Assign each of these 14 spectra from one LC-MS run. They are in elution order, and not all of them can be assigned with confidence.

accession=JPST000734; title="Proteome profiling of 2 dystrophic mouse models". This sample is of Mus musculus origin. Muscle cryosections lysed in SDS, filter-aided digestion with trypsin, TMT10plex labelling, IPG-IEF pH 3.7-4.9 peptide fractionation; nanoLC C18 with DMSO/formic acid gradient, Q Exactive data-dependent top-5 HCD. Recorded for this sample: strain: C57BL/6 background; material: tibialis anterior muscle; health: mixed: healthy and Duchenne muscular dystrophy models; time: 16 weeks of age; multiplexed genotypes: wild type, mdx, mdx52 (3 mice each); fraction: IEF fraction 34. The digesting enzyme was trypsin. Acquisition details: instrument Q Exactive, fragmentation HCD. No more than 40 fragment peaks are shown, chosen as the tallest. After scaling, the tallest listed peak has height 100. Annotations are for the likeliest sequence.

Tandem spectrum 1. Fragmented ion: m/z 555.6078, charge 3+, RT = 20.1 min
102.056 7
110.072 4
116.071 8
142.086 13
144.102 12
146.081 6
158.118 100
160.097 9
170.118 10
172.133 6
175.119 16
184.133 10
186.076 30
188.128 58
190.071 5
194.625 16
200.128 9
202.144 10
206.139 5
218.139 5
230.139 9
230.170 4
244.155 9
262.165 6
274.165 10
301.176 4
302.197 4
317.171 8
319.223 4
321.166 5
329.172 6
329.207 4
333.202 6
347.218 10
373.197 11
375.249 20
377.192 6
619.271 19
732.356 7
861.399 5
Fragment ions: 619.271 = b4+ | 175.119 = y1+ | 194.625 = y3++ | 732.356 = b5+ | 102.056 = imm E | 861.399 = b6+ | 230.170 = tag ion
Best match: (tmt)-DGC(cam)GLETAAGN(deam)GRR with an M+1 precursor
Certainty: possible
Other possibilities: none
Measured neutral mass: 1663.802 Da (M+1 peak)

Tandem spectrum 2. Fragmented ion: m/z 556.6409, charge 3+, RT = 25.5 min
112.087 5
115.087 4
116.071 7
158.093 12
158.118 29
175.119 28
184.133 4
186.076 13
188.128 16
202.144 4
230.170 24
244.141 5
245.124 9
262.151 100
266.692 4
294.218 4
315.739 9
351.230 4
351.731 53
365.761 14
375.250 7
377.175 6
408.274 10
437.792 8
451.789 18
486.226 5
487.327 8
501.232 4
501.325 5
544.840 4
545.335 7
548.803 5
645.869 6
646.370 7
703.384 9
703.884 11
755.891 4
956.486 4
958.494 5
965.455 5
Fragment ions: 262.151 = y2+ | 351.731 = b2++ | 175.119 = y1+ | 230.170 = tag ion | 451.789 = b4++ | 158.093 = y1-NH3+ | 703.884 = b9++ isotope | 408.274 = b3++ | 703.384 = b9++ | 245.124 = y2-NH3+ | 646.370 = b8++ isotope | 645.869 = b8++ | 377.175 = y3+ | 112.087 = imm R-NH3 | 965.455 = y9+ | 501.325 = b5++ | 244.141 = y2-H2O+ | 294.218 = b1++ | 544.840 = b6++
Best match: (tmt)-K(tmt)DLSVSSDDSR with an M+1 precursor
Certainty: confident
Other possibilities: none
Bonds covered: 9 of 10 | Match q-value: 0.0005 | Measured neutral mass: 1666.901 Da (M+1 peak) | Order not fixed by the main ion series: S7-D8

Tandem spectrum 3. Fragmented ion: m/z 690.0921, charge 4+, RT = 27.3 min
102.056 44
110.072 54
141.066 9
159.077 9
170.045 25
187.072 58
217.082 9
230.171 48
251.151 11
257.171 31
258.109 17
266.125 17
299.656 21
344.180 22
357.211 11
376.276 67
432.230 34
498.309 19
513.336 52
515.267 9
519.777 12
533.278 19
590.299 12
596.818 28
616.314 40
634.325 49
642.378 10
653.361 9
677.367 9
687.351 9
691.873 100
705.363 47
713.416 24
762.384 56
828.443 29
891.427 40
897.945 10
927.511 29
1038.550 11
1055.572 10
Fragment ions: 376.276 = y1+ | 187.072 = int(GE) | 762.384 = b6+ | 110.072 = imm H | 513.336 = y2+ | 634.325 = b4+ | 230.171 = tag ion | 705.363 = b5+ | 102.056 = imm E | 616.314 = b4-H2O+ | 891.427 = b7+ | 432.230 = b2+ | 257.171 = y2++ | 828.443 = y5+ | 927.511 = y6+ | 596.818 = y8++ | 713.416 = y4+ | 533.278 = b3+ | 266.125 = int(HQ) | 258.109 = int(AGE) | 519.777 = y7-NH3++ | 1038.550 = y7-NH3+ | 251.151 = int(LH) | 357.211 = y4++ | 642.378 = y3+ | 1055.572 = y7+ | 897.945 = y14++ | 653.361 = y9++ | 687.351 = b5-H2O+ | 217.082 = int(DT) | 159.077 = int(GE-CO) | 515.267 = b3-H2O+ | 677.367 = a5+
Best match: (tmt)-SDTTAGEAGESSELHQVDAEHK(tmt) with an M+1 precursor
Certainty: confident
Other possibilities: none
Bonds covered: 16 of 21 | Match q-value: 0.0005 | Measured neutral mass: 2756.339 Da (M+1 peak) | Order not fixed by the main ion series: S1-D2, G9-E13

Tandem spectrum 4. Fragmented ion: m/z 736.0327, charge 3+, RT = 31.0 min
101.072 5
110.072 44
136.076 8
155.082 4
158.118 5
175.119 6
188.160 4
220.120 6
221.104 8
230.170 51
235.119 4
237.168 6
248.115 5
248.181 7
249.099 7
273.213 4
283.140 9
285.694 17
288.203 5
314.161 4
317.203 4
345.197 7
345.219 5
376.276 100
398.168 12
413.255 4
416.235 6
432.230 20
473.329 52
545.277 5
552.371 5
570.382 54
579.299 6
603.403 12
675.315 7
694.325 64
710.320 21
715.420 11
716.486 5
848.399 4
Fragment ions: 376.276 = y1+ | 694.325 = b4+ | 570.382 = y3+ | 473.329 = y2+ | 230.170 = tag ion | 110.072 = imm H | 432.230 = b2+ | 285.694 = y3++ | 136.076 = imm Y | 579.299 = b3+ | 237.168 = y2++ | 101.072 = imm Q | 552.371 = y3-H2O+ | 235.119 = int(HP) | 317.203 = b1+
Best match: (tmt)-SDFDP(ox)GQDTYQHPPK(tmt)
Certainty: possible
Other possibilities: (tmt)-SDFDPGQDTYQH(ox)PPK(tmt) - unlikely
Same sequence; the site is what is uncertain.
Measured neutral mass: 2205.076 Da

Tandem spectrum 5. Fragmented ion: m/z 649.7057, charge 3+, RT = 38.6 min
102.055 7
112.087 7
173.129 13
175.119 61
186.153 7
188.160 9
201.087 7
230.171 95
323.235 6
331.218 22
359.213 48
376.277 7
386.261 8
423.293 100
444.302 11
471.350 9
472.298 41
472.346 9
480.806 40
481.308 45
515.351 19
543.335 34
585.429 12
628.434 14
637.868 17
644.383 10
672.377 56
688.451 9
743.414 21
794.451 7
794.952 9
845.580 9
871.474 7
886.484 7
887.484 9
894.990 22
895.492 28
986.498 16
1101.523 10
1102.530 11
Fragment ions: none made
Best match: unknown
Measured neutral mass: 1946.095 Da

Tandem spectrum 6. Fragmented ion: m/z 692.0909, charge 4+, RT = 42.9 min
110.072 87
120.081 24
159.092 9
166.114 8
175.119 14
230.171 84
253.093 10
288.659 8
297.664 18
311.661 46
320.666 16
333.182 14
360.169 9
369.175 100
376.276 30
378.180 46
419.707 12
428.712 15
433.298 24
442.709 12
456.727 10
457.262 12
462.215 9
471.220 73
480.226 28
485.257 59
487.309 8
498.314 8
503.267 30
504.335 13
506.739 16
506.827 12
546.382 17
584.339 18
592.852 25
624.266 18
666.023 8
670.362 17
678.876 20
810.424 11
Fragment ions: none made
Best match: no reliable match
Measured neutral mass: 2764.334 Da

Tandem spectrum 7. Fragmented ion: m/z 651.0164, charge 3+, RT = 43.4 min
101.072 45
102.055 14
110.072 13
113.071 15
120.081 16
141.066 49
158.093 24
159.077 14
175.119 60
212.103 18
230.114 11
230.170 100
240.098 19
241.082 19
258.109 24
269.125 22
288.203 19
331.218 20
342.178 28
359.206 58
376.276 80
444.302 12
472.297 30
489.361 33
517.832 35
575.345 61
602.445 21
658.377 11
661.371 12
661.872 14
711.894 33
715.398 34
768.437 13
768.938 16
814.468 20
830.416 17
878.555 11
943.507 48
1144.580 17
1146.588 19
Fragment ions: 230.170 = tag ion | 376.276 = y1+ | 575.345 = y7++ | 141.066 = b2-H2O+ | 101.072 = imm Q | 517.832 = y6++ | 711.894 = y10++ | 489.361 = y2+ | 269.125 = b3-H2O+ | 602.445 = y3+ | 120.081 = imm F | 768.938 = y11++ isotope | 102.055 = imm E | 159.077 = b2+ | 661.872 = y9++ isotope | 768.437 = y11++ | 661.371 = y9++ | 878.555 = y5+
Best match: GTQEITGDDRFELIK(tmt)
Certainty: confident
Other possibilities: none
Bonds covered: 10 of 14 | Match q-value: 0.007 | Measured neutral mass: 1950.027 Da | Order not fixed by the main ion series: G1-T2, Q3-E4, G7-D8, F11-E12

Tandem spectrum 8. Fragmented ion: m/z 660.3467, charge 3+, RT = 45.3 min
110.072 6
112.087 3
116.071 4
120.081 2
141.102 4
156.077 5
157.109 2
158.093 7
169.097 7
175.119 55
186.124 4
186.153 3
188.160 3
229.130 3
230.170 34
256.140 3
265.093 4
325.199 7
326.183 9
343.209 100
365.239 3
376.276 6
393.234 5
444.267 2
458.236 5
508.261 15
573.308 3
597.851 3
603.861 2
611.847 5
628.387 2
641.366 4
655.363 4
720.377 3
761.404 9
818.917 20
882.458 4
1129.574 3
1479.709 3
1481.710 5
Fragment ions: 343.209 = y3+ | 175.119 = y1+ | 230.170 = tag ion | 818.917 = b10++ | 508.261 = b2+ | 761.404 = b9++ | 326.183 = y3-NH3+ | 169.097 = int(PA) | 158.093 = y1-NH3+ | 325.199 = y3-H2O+ | 458.236 = y4+ | 393.234 = b1+ | 611.847 = b6++ | 141.102 = int(PA-CO) | 655.363 = b7++ | 229.130 = y2-NH3+ | 365.239 = a1+ | 112.087 = imm R-NH3 | 157.109 = y1-H2O+ | 120.081 = imm F
Best match: (tmt)-YDLD(-h2o)FK(tmt)SPDDPAR
Certainty: probable
Other possibilities: none
Bonds covered: 7 of 12 | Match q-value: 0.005 | Measured neutral mass: 1978.018 Da | Order not fixed by the main ion series: L3-K6, P8-D9, P11-A12

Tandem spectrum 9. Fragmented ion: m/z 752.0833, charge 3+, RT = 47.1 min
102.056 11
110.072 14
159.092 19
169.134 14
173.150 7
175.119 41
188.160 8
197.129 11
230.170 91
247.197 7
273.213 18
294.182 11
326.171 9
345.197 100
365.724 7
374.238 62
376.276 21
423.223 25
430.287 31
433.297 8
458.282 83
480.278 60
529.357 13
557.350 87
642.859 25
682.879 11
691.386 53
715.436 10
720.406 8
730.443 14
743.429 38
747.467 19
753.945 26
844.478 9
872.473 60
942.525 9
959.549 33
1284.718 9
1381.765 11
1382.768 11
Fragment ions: 345.197 = b1+ | 230.170 = tag ion | 557.350 = b3+ | 458.282 = b2+ | 374.238 = y4++ | 480.278 = y6++ | 872.473 = b5+ | 691.386 = y10++ | 175.119 = y1+ | 743.429 = b4+ | 959.549 = y6+ | 430.287 = a2+ | 423.223 = int(EPPV) | 642.859 = y9++ | 159.092 = imm W | 747.467 = y4+ | 730.443 = y4-NH3+ | 169.134 = int(PV-CO) | 529.357 = a3+ | 197.129 = int(PV) | 294.182 = int(PPV) | 682.879 = y10-NH3++ | 1382.768 = y10+ isotope | 102.056 = imm E | 1381.765 = y10+ | 715.436 = a4+ | 326.171 = int(PVE) | 942.525 = y6-NH3+ | 1284.718 = y9+ | 844.478 = y5-H2O+ | 365.724 = y4-NH3++
Best match: (tmt)-DIVWEPPVEPDNTK(tmt)R with an M+1 precursor
Certainty: confident
Other possibilities: none
Bonds covered: 9 of 14 | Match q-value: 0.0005 | Measured neutral mass: 2253.228 Da (M+1 peak) | Order not fixed by the main ion series: P7-E9, P10-D11, N12-K14

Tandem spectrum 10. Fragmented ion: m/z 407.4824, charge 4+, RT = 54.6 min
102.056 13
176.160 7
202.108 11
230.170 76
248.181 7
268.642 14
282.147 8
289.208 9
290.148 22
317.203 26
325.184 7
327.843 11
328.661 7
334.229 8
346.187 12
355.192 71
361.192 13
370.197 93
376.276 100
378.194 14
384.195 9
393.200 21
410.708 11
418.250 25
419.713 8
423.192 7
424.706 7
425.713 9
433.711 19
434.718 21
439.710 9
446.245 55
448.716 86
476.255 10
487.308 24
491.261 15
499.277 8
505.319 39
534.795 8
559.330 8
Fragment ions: 376.276 = y1+ | 230.170 = tag ion | 446.245 = b2+ | 505.319 = y2+ | 317.203 = b1+ | 418.250 = a2+ | 487.308 = y2-H2O+ | 102.056 = imm E | 289.208 = a1+ | 499.277 = y6++ | 559.330 = b3+ | 534.795 = y7++
Best match: (tmt)-SELAVEILEK(tmt) with a calcium ion in place of two protons (+37.947 Da); the site is not settled
Certainty: probable
Other possibilities: none
Measured neutral mass: 1625.900 Da

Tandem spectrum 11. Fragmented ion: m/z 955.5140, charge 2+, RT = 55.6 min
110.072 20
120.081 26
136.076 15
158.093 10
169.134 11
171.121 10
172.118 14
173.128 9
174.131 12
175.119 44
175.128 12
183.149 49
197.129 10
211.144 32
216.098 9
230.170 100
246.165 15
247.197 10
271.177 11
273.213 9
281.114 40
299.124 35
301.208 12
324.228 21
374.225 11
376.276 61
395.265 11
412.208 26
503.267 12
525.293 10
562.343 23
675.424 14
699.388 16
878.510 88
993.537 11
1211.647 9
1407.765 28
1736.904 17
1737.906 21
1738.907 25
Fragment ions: none made
Best match: no reliable match
Measured neutral mass: 1909.013 Da

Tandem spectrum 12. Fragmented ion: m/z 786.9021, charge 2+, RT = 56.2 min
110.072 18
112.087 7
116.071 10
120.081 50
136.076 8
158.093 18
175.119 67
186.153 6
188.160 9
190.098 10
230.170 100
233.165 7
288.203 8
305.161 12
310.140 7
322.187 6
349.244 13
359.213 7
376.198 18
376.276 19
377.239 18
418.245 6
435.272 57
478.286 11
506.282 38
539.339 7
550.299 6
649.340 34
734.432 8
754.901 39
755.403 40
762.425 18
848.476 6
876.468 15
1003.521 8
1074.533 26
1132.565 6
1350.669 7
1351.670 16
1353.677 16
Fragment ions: 230.170 = tag ion | 175.119 = y1+ | 435.272 = y3+ | 120.081 = imm F | 755.403 = p-CH4SO++ isotope | 754.901 = p-CH4SO++ | 506.282 = b2+ | 649.340 = b3+ | 1074.533 = b7-CH4SO+ | 158.093 = y1-NH3+ | 377.239 = b1+ | 762.425 = b4+ | 876.468 = b5+ | 349.244 = a1+ | 305.161 = y2-NH3+ | 478.286 = a2+ | 1003.521 = y8-CH4SO+ | 734.432 = a4+ | 112.087 = imm R-NH3 | 848.476 = a5+ | 1132.565 = y9-CH4SO+ | 418.245 = y3-NH3+ | 550.299 = y4+ | 322.187 = y2+
Best match: (tmt)-FEE(me)LNM(ox)DLFR
Certainty: probable
Other possibilities: none
Bonds covered: 9 of 9 | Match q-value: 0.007 | Measured neutral mass: 1571.790 Da | Order not fixed by the main ion series: none

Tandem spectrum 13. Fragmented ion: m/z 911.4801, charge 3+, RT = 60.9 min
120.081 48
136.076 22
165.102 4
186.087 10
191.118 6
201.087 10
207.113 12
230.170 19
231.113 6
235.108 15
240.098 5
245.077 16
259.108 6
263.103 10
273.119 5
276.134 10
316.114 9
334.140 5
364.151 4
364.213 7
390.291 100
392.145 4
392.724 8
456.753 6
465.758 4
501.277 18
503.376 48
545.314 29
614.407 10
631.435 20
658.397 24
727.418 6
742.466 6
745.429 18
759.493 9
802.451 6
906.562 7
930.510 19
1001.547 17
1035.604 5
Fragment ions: none made
Best match: no confident match
Measured neutral mass: 2731.418 Da

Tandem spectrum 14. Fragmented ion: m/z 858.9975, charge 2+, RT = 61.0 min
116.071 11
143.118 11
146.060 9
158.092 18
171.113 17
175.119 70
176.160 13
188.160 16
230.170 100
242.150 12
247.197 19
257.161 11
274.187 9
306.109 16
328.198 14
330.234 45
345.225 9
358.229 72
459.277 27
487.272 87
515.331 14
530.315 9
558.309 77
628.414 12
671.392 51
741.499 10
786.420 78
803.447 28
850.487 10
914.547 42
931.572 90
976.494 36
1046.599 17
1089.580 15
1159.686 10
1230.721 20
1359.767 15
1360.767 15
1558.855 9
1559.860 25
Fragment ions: 230.170 = tag ion | 931.572 = y8+ | 487.272 = b2+ | 786.420 = b5+ | 558.309 = b3+ | 358.229 = b1+ | 175.119 = y1+ | 671.392 = b4+ | 330.234 = a1+ | 914.547 = y8-NH3+ | 976.494 = b6+ | 459.277 = a2+ | 1230.721 = y11+ | 158.092 = y1-NH3+ | 171.113 = int(LG) | 1046.599 = y9+ | 306.109 = int(DW(kyn)) | 1089.580 = b7+ | 1360.767 = y12+ isotope | 1359.767 = y12+ | 328.198 = y3-NH3+ | 515.331 = y5+ | 628.414 = y6+ | 242.150 = int(GLA) | 257.161 = y2-NH3+ | 143.118 = int(LG-CO) | 850.487 = p-NH3++ | 1159.686 = y10+ | 741.499 = y7+ | 530.315 = a3+ | 274.187 = y2+ | 345.225 = y3+
Best match: (tmt)-QEAIDW(kyn)LLGLAVR
Certainty: probable
Other possibilities: none
Bonds covered: 11 of 12 | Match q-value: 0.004 | Measured neutral mass: 1715.980 Da | Order not fixed by the main ion series: G9-L10